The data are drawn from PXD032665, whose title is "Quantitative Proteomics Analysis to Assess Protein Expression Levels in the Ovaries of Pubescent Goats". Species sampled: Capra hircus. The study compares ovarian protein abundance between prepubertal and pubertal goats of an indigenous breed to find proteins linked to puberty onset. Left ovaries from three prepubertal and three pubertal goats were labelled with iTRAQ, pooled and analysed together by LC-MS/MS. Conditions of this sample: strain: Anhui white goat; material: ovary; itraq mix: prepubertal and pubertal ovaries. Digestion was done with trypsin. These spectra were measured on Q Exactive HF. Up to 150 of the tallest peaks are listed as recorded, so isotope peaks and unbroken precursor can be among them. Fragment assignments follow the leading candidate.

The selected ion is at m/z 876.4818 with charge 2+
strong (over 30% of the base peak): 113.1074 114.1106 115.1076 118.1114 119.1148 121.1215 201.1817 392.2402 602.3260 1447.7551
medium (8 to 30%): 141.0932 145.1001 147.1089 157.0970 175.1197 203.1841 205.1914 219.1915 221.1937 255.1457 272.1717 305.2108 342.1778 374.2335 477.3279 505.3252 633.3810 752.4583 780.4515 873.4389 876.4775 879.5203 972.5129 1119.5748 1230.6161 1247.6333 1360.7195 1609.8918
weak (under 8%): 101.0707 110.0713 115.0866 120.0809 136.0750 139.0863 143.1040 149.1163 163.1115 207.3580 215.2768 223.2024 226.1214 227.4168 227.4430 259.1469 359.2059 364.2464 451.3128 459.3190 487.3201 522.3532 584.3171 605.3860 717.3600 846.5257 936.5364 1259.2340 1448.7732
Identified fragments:
175.1197	y1
272.1717	y2
359.2059	y3
602.3260	y6
717.3600	y7
873.4389	y9
972.5129	y10
1119.5748	y11
1247.6333	y12
1360.7195	y13
392.2402	b1
505.3252	b2
633.3810	b3
780.4515	b4
879.5203	b5
936.5364	b6
255.1457	y2-NH3
342.1778	y3-NH3
584.3171	y6-H2O
1230.6161	y12-NH3
487.3201	b2-H2O
364.2464	a1
477.3279	a2
605.3860	a3
752.4583	a4
876.4775	precursor++
157.0970	int VG
101.0707	imm. Q
305.2108	intact tag
113.1074	reporter ion
114.1106	reporter ion
115.1076	reporter ion
118.1114	reporter ion
119.1148	reporter ion
121.1215	reporter ion
Sequence: (itraq8)-SLQFVGVN(deam)GSVSPR - high
Modified residues: an iTRAQ 8-plex tag on the N-terminus and deamidation on N8 | Molecular formula: C70[13C]7H126N21[15N]O24 | Monoisotopic mass: 1750.9521 Da | Mass error: -1.7 ppm | Bonds covered: 11 of 13 | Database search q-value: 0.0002